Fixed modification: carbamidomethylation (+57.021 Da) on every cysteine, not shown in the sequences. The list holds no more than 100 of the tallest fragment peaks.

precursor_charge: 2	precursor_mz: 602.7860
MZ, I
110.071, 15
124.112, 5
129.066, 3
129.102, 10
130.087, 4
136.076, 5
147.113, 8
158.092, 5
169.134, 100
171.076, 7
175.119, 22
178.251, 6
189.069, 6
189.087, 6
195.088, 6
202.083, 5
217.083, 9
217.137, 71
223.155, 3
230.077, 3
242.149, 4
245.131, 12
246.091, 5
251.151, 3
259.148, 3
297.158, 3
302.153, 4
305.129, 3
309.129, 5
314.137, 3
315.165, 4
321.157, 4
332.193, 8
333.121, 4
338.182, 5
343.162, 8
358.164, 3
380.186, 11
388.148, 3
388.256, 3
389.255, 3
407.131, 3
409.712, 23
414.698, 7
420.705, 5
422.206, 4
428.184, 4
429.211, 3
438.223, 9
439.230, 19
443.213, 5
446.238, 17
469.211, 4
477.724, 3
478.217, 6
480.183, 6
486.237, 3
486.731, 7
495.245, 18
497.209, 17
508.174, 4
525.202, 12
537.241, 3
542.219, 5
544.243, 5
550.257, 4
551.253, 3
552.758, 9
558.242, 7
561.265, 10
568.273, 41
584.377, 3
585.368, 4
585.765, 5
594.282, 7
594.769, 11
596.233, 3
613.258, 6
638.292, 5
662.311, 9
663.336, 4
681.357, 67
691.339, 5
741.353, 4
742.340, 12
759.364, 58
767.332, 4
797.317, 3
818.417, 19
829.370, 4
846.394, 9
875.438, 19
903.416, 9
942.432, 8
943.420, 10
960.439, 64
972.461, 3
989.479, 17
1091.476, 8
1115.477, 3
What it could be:
1) LMGGSPTDNNAK 0.99
Mass error: +1.7 ppm | Intensity explained: 38% | Backbone bonds with an ion: 10 of 11 | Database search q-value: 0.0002 | Protein match: D-xylose-binding periplasmic protein (Moth_2022, Q2RGX1) | Organism: Moorella thermoacetica | Observed mass: 1203.557 Da | Specificity: one end was not made by the enzyme | Order taken from the database: N10-A11
Assignments:
- y1-H2O, 129.102
- y1-NH3, 130.087
- y1, 147.113
- int. GGS, 202.083
- a2, 217.137
- b2, 245.131
- int. MGG, 246.091
- b3, 302.153
- int. PTD, 314.137
- y3-NH3, 315.165
- y3, 332.193
- int. MGGS, 333.121
- int. GSPT, 343.162
- y7++, 380.186
- y8-H2O++, 414.698
- y4-NH3, 429.211
- y4, 446.238
- y11-H2O++, 537.241
- int. PTDNN, 542.219
- y5, 561.265
- int. PTDNNA, 613.258
- y6, 662.311
- y7-H2O, 741.353
- y7-NH3, 742.340
- y7, 759.364
- y8-NH3, 829.370
- y8, 846.394
- y9, 903.416
- y10-H2O, 942.432
- y10-NH3, 943.420
- y10, 960.439
- y11, 1091.476

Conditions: Material from Moorella thermoacetica ATCC 39073 was analysed. Sample conditions: strain: ATCC 39073. The protease here was trypsin. The instrument was Orbitrap Fusion Lumos, and the fragmentation method was HCD.